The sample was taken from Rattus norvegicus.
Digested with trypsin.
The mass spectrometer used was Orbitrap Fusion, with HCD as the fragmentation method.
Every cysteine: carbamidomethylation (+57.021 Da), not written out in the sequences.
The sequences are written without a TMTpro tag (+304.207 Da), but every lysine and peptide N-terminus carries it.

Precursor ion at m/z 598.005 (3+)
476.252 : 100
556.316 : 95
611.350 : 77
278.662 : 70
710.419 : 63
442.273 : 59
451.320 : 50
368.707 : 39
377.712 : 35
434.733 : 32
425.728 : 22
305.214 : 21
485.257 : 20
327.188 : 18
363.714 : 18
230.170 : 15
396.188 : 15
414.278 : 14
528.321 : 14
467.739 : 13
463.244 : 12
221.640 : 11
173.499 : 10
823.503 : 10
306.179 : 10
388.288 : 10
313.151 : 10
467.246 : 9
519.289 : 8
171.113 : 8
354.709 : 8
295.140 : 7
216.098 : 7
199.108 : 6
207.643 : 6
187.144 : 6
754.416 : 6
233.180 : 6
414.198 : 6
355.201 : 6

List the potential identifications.
  HNPTNTIVCK 0.99

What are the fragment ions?
mz,ion
476.252,b6-H2O^2
556.316,b2
611.350,y2
278.662,b2^2
710.419,y3
442.273,b1
451.320,y1
368.707,b4-H2O^2
377.712,b4^2
434.733,b5^2
425.728,b5-H2O^2
305.214,intact tag
485.257,b6^2
327.188,b3^2
414.278,a1
528.321,a2
221.640,b1^2
823.503,y4
306.179,y2^2
313.151,internal-NPT
171.113,internal-PT-CO
295.140,internal-NPT-H2O
216.098,internal-TN
199.108,internal-PT
754.416,b4
414.198,internal-PTNT

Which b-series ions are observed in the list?
b1, b2, b3, b4, b5 and b6.

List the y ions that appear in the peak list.
y1, y2, y3 and y4.

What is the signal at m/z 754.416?
The peak at m/z 754.416 is the ion b4, which here means the first 4 residues (HNPT), charge 1+.

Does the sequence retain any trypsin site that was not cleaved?
There are none.